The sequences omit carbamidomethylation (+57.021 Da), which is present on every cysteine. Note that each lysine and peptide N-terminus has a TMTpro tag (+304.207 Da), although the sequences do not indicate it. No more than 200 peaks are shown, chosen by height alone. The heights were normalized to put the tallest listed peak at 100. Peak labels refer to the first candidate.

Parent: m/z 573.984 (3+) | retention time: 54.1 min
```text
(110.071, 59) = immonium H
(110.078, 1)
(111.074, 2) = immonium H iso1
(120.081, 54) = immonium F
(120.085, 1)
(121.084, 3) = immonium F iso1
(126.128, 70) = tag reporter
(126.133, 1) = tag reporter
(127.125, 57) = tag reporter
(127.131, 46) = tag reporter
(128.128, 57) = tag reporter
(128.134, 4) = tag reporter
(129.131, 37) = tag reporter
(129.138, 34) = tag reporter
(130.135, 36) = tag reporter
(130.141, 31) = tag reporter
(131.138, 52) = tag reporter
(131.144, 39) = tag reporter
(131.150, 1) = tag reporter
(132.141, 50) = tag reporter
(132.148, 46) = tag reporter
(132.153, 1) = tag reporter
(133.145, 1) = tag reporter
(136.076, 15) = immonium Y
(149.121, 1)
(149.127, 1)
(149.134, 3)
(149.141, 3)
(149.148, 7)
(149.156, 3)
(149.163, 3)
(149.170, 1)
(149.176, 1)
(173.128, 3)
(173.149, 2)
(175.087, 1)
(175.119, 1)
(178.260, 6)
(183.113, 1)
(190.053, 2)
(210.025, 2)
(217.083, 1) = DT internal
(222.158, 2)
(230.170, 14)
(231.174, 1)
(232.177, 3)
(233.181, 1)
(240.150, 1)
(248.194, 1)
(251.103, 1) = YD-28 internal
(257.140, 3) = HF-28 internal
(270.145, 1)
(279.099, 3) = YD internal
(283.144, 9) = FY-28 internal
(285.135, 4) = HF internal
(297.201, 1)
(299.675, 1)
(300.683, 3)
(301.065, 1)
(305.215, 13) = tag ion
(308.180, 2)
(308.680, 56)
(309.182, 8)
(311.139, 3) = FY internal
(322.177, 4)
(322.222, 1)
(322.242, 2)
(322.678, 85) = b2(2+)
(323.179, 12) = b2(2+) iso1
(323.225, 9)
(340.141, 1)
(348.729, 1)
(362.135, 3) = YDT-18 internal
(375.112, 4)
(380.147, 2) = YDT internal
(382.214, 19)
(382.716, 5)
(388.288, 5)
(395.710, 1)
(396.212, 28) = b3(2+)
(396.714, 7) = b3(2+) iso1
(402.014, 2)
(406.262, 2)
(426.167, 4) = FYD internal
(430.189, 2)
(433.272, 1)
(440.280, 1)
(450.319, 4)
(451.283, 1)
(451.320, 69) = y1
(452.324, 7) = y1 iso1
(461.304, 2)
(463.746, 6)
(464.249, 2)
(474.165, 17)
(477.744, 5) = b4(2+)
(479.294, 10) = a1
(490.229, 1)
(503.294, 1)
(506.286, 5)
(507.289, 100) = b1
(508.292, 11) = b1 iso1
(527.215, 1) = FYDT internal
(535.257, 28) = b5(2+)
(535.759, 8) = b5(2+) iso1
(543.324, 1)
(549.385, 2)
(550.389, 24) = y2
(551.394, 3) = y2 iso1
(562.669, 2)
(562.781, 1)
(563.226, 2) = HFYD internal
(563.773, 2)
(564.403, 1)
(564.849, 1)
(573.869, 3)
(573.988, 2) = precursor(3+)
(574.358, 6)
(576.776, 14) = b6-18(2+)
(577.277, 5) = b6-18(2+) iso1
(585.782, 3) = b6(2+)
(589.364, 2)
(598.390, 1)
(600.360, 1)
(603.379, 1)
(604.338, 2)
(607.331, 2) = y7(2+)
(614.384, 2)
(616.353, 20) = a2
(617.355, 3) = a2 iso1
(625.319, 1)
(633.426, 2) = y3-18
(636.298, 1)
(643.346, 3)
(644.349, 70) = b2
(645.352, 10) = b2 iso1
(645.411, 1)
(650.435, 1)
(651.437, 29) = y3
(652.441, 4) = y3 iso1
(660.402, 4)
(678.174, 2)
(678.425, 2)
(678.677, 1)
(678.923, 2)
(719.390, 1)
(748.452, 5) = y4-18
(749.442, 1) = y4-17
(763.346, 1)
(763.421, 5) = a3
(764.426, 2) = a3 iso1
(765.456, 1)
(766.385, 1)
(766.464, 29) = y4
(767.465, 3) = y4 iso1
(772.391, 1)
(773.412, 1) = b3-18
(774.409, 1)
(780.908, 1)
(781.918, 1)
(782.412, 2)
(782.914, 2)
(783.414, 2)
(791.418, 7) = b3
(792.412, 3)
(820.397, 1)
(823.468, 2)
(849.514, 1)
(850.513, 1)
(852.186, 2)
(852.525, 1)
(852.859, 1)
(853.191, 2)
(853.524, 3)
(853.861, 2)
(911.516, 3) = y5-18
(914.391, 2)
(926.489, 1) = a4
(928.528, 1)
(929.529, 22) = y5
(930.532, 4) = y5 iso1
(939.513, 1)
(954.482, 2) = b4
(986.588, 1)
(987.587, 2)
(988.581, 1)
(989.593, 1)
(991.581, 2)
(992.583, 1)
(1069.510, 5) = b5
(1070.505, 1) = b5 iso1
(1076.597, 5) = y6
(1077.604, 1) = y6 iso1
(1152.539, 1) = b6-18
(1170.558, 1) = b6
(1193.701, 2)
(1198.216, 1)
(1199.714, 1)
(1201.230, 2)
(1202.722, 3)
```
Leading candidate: W(ox)HFYDTVK [90%]
PTMs: oxidation on W1
Molecular formula: C70[13C]14H120N14[15N]4O20
Monoisotopic mass: 1718.9277 Da
Explained intensity: 80%
Bonds covered: 7 of 7
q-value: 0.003
Protein match: Succinate dehydrogenase [ubiquinone] flavoprotein subunit, mitochondrial (Sdha, Q8K2B3)
Organism: Mus musculus
Observed mass: 1718.930 Da
Stretches of unproven order: none

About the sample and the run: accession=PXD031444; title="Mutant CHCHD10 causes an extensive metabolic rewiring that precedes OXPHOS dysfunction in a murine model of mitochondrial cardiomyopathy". Origin (species): Mus musculus. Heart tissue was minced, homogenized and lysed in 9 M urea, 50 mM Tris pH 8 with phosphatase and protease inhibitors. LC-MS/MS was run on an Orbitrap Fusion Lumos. Recorded for this sample: material: heart. The protein sample was treated with trypsin for digestion. Setup: Orbitrap Fusion Lumos, HCD.